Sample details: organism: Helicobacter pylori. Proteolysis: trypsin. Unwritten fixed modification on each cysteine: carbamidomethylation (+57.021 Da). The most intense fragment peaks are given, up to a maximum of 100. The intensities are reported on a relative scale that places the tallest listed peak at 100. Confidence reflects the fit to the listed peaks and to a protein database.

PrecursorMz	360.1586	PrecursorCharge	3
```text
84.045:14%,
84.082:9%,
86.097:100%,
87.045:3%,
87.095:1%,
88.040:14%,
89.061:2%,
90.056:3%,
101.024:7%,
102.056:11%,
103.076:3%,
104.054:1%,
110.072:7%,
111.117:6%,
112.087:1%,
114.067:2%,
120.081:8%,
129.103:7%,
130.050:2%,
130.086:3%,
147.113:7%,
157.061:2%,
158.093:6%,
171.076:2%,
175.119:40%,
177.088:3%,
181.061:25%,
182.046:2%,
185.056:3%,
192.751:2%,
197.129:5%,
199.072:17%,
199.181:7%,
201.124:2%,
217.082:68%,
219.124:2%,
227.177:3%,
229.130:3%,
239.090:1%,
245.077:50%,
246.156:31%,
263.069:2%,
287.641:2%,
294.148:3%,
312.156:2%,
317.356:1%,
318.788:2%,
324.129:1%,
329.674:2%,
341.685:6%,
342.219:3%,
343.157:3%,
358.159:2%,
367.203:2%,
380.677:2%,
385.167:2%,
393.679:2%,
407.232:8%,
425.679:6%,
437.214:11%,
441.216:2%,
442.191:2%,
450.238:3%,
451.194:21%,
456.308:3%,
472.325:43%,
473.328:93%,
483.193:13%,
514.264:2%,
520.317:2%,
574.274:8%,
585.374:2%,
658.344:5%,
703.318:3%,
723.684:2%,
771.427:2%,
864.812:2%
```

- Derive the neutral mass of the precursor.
  Evaluating 3 × (m/z − 1.00728) gives 1077.454 Da.

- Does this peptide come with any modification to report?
  Yes. Modification entry: oxidation on M3.

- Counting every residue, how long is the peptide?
  It has 8 residues.

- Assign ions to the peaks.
  175.119 y1; 437.214 y3; 574.274 y4; 287.641 y4 2+; 703.318 y5; 425.679 y6 2+; 483.193 y7 2+; 158.093 y1-NH3; 343.157 y5-H2O 2+; 393.679 y6-CH4SO 2+; 451.194 y7-CH4SO 2+; 312.156 b3-CH4SO; 201.124 a2; 84.045 imm(E-H2O); 86.097 imm(L/I); 88.040 imm(D); 102.056 imm(E); 104.054 imm(M); 110.072 imm(H); 112.087 imm(R-NH3); 120.081 imm(F)

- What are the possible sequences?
  LDM[Oxidation]EHFDR
Conf.: 99%
Next best: -

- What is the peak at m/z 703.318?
  For m/z 703.318, the assignment is y5: the last 5 residues (EHFDR), charge 1+.

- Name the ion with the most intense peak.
  m/z 86.097 is assigned as imm(L/I), that is, the immonium ion of leucine or isoleucine.